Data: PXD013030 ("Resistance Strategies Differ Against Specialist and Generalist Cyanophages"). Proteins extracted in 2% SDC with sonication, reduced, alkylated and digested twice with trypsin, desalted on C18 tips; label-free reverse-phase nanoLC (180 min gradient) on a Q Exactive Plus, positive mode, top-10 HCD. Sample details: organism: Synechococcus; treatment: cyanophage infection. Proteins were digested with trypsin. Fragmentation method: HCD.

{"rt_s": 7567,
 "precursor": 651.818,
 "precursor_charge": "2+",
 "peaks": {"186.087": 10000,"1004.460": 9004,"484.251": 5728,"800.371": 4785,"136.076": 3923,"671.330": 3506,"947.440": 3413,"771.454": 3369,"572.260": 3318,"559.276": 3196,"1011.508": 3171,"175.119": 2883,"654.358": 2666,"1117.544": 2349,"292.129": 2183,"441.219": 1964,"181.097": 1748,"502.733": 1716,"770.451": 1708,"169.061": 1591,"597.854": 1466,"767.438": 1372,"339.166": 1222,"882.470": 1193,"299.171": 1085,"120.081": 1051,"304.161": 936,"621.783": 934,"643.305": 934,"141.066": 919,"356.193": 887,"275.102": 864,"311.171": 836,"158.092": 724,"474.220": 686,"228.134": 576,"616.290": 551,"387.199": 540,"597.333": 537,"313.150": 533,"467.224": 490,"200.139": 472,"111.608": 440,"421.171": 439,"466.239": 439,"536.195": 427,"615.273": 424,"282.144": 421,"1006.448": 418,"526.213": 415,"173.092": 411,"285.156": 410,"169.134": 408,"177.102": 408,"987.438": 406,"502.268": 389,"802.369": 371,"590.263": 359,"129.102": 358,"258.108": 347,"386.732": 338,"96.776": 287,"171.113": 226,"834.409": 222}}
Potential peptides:
- ANIGFEVMHER	toss-up, 50%
- ANLGFEVMHER	toss-up, 50%
Fragment assignments, taking the likeliest candidate:
175.119,y1
304.161,y2
441.219,y3
572.260,y4
671.330,y5
800.371,y6
947.440,y7
474.220,y7++
1004.460,y8
502.733,y8++
1117.544,y9
559.276,y9++
186.087,b2
299.171,b3
356.193,b4
987.438,y8-NH3
169.061,b2-NH3
282.144,b3-NH3
339.166,b4-NH3
615.273,b6-NH3
158.092,a2
643.305,precursor-NH3++
171.113,internal IG
200.139,internal NI-CO
228.134,internal NI
285.156,internal NIG
120.081,imm(F)